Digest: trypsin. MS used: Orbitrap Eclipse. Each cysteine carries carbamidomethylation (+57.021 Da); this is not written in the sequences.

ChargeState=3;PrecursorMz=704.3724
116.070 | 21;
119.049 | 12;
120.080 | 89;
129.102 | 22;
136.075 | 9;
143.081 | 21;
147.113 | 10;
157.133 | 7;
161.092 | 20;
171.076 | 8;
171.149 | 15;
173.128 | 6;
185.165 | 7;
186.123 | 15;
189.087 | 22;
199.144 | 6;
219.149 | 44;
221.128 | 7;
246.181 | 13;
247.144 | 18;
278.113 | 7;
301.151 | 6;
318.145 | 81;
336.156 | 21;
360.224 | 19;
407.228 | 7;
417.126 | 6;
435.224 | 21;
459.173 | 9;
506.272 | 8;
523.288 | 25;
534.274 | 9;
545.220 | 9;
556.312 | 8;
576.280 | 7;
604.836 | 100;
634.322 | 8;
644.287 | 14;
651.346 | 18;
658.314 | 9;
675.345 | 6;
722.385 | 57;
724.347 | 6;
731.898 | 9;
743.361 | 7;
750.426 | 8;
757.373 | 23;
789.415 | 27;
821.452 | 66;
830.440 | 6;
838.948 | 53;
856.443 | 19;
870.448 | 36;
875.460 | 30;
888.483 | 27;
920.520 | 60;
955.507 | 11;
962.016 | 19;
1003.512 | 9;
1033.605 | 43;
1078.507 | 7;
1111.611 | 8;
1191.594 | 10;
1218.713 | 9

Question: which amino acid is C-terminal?
That is lysine (K).

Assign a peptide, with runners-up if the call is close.
STFVVDEDGKIVVAQYNVK (secure)

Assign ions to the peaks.
* 147.113 = y1 +K
* 246.181 = y2 +V
* 360.224 = y3 +N
* 523.288 = y4 +Y
* 651.346 = y5 +Q
* 722.385 = y6 +A
* 821.452 = y7 +V
* 920.520 = y8 +V
* 1033.605 = y9 +I
* 1218.713 = y11 +GK
* 731.898 = y13^2+ +ED
* 789.415 = y14^2+ +D
* 838.948 = y15^2+ +V
* 888.483 = y16^2+ +V
* 962.016 = y17^2+ +F
* 189.087 = b2 +ST
* 336.156 = b3 +F
* 435.224 = b4 +V
* 1078.507 = b10
* 1191.594 = b11 +I
* 129.102 = y1-H2O
* 634.322 = y5-NH3
* 830.440 = y15-NH3^2+
* 171.076 = b2-H2O
* 318.145 = b3-H2O
* 161.092 = a2
* 407.228 = a4
* 171.149 = int VV-CO
* 186.123 = int GK
* 199.144 = int VV
* 219.149 = int FV-CO
* 247.144 = int FV
* 278.113 = int YN
* 301.151 = int DGK
* 417.126 = int DEDG
* 459.173 = int VDED
* 120.080 = F immonium
* 136.075 = Y immonium

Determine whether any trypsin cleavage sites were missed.
n = 1; after K10.

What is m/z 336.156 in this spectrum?
m/z 336.156, ion b3, the first 3 residues (STF), charge 1+.